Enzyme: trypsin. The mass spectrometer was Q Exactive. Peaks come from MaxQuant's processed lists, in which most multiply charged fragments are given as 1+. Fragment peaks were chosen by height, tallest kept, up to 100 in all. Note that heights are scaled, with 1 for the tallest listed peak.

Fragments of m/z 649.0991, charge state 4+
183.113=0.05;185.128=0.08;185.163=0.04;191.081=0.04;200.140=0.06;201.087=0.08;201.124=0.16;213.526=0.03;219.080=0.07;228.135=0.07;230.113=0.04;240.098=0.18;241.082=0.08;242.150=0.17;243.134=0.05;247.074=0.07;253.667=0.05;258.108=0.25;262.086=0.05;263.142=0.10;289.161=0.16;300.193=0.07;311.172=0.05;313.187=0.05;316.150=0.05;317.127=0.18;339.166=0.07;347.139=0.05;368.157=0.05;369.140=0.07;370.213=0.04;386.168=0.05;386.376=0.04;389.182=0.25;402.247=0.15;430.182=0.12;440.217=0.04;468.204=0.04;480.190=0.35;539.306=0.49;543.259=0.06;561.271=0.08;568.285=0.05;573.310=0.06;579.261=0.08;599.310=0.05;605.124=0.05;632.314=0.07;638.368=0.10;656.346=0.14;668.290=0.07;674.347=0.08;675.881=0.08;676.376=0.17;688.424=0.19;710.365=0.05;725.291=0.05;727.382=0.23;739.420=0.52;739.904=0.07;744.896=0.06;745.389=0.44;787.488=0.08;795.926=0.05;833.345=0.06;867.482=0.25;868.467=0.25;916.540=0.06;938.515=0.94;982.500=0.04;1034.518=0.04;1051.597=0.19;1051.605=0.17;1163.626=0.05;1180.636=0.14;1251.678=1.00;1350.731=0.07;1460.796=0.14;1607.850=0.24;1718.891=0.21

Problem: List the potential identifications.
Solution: TC[Carbamidomethyl]SVLLAIQEQVAEIAQTVHLNR
Confidence in the match: 0.99

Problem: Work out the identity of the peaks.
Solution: 289.161 -> y2, 402.247 -> y3, 539.306 -> y4, 638.368 -> y5, 739.420 -> y6, 370.213 -> y6 2+, 867.482 -> y7, 938.515 -> y8, 1051.597 -> y9, 1180.636 -> y10, 1251.678 -> y11, 1350.731 -> y12, 675.881 -> y12 2+, 739.904 -> y13 2+, 1607.850 -> y14, 868.467 -> y15 2+, 262.086 -> b2, 561.271 -> b5, 674.347 -> b6, 745.389 -> b7, 311.172 -> y5-NH3 2+, 1163.626 -> y10-NH3, 1460.796 -> y13-H2O, 795.926 -> y14-NH3 2+, 1718.891 -> y15-NH3, 430.182 -> b4-H2O, 543.259 -> b5-H2O, 656.346 -> b6-H2O, 727.382 -> b7-H2O, 183.113 -> internal TV-H2O, 185.128 -> internal LA, 200.140 -> internal QV-CO, 201.087 -> internal AE, 201.124 -> internal TV, 228.135 -> internal QV, 230.113 -> internal QT, 240.098 -> internal QE-H2O, 242.150 -> internal IQ, 243.134 -> internal EI, 258.108 -> internal QE, 300.193 -> internal SVL, 313.187 -> internal AIQ, 347.139 -> internal C[Carbamidomethyl]SV, 368.157 -> internal QEQ-H2O, 386.168 -> internal QEQ

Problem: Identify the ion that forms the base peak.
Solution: The peak at m/z 1251.678 belongs to y11, i.e. the last 11 residues (AEIAQTVHLNR), charge 1+.

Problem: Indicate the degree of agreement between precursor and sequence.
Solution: With a calculated m/z of 649.0996, the error comes to -0.8 ppm.